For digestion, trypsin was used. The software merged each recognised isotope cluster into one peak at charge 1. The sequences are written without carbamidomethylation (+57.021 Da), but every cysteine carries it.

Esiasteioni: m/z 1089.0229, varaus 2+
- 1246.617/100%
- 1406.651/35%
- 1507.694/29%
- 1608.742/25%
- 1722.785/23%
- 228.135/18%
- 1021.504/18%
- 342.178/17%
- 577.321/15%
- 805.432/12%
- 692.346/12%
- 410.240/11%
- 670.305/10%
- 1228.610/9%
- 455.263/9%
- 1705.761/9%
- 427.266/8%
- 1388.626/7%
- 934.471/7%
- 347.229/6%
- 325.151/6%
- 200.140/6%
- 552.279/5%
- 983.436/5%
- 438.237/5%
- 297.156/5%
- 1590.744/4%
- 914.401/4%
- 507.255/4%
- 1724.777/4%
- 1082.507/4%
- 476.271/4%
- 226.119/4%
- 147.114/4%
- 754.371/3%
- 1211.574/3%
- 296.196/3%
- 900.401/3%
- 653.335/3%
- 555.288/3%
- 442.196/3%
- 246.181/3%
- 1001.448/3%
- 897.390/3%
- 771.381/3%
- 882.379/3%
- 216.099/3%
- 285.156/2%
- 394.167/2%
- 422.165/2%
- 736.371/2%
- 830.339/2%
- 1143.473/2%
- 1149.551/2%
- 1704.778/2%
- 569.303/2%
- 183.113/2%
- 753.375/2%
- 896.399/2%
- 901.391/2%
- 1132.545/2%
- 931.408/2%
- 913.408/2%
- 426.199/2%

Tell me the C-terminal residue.
Residue: lysine (K).

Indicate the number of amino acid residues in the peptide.
Residues: 20.

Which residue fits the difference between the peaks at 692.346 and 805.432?
For a gap of 113.086, the match is leucine or isoleucine (L/I), with residue mass 113.084.

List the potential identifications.
GGINLNTTCPQSELDTETVK
Posterior probability: 99%
Next best: none close

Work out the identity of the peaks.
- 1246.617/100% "y11"
- 1406.651/35% "y12"
- 1507.694/29% "y13"
- 1608.742/25% "y14"
- 1722.785/23% "y15"
- 228.135/18% "b3"
- 1021.504/18% "y9"
- 342.178/17% "b4"
- 577.321/15% "y5"
- 805.432/12% "y7"
- 692.346/12% "y6"
- 410.240/11% "unassigned"
- 670.305/10% "PQSELD internal"
- 1228.610/9% "y11-H2O"
- 455.263/9% "b5"
- 1705.761/9% "y15-NH3"
- 427.266/8% "a5"
- 1388.626/7% "y12-H2O"
- 934.471/7% "y8"
- 347.229/6% "y3"
- 325.151/6% "b4-NH3"
- 200.140/6% "a3"
- 552.279/5% "b6-NH3"
- 983.436/5% "unassigned"
- 438.237/5% "b5-NH3"
- 297.156/5% "unassigned"
- 1590.744/4% "y14-H2O"
- 914.401/4% "b9-NH3"
- 507.255/4% "unassigned"
- 1724.777/4% "unassigned"
- 1082.507/4% "unassigned"
- 476.271/4% "y4"
- 226.119/4% "PQ internal"
- 147.114/4% "y1"
- 754.371/3% "b8-NH3"
- 1211.574/3% "unassigned"
- 296.196/3% "unassigned"
- 900.401/3% "unassigned"
- 653.335/3% "unassigned"
- 555.288/3% "unassigned"
- 442.196/3% "PQSE internal"
- 246.181/3% "y2"
- 1001.448/3% "unassigned"
- 897.390/3% "unassigned"
- 771.381/3% "unassigned"
- 882.379/3% "unassigned"
- 216.099/3% "NT internal"
- 285.156/2% "GIN internal"
- 394.167/2% "unassigned"
- 422.165/2% "unassigned"
- 736.371/2% "unassigned"
- 830.339/2% "unassigned"
- 1143.473/2% "unassigned"
- 1149.551/2% "unassigned"
- 1704.778/2% "y15-H2O"
- 569.303/2% "b6"
- 183.113/2% "unassigned"
- 753.375/2% "unassigned"
- 896.399/2% "unassigned"
- 901.391/2% "unassigned"
- 1132.545/2% "y10-NH3"
- 931.408/2% "unassigned"
- 913.408/2% "unassigned"
- 426.199/2% "unassigned"

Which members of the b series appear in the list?
b3, b4, b5 and b6.

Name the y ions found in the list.
y1, y2, y3, y4, y5, y6, y7, y8, y9, y11, y12, y13, y14 and y15.

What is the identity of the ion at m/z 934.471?
m/z 934.471 is labelled y8, which refers to the last 8 residues (ELDTETVK), charge 1+.

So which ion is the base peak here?
The peak at m/z 1246.617 is y11: the last 11 residues (PQSELDTETVK), charge 1+.